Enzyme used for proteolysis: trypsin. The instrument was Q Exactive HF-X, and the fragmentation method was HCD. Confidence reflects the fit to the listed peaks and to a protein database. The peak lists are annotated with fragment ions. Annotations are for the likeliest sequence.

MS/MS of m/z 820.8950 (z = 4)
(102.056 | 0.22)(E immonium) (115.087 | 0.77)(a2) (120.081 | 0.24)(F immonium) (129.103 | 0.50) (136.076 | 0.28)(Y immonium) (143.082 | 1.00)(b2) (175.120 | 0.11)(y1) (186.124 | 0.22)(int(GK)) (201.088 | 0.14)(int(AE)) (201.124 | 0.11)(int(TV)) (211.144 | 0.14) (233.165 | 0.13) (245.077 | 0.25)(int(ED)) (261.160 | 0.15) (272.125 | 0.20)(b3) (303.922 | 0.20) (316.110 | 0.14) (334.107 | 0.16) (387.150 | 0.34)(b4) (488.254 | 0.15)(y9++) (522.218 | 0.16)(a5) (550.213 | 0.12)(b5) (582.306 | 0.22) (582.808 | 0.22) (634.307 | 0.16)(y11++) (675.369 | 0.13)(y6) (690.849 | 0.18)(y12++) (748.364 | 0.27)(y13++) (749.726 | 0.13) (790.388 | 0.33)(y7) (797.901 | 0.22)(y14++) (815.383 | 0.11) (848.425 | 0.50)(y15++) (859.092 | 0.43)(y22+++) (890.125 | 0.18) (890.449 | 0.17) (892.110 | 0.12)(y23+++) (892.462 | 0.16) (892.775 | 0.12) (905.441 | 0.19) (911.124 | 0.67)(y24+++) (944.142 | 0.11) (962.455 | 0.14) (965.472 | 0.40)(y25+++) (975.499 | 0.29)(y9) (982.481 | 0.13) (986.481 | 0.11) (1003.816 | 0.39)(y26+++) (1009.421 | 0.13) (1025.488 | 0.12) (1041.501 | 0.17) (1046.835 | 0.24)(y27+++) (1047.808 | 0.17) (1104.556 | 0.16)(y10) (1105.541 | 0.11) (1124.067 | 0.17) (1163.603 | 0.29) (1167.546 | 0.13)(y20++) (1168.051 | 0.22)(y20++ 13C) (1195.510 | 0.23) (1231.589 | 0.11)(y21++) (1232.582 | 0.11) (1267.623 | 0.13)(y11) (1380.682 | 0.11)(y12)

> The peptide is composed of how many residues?
It has 29 residues.

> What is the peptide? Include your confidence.
AAEDYGVIKTDM[Oxidation]FQTVDLYEGKDMAAVQR
Estimated confidence: 99%
Other possibilities: none in contention

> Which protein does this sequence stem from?
Transgelin (Tagln, P37804), residues 100 to 128.

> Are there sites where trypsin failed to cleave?
Cleavage did not occur after K9 and K22; the total is 2.